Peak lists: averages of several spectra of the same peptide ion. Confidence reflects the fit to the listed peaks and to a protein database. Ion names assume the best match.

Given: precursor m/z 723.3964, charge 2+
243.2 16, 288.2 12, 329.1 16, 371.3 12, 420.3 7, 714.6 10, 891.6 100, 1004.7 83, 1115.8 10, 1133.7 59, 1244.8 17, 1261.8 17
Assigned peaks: 288.2 -> y2 +LR, 891.6 -> y7, 1004.7 -> y8 +L, 1133.7 -> y9 +E, 1261.8 -> y10 +Q, 1115.8 -> y9-18, 1244.8 -> y10-17, 714.6 -> parent-18(2+)
Ranking: {"LAQELEMLVMLR": "90%"}
Calculated monoisotopic mass: 1444.7782 Da
Share of listed intensity explained: 86%

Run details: Source species: Zea mays. Acquired with HCD fragmentation. MS2 resolution: low (0.5 m/z tolerance).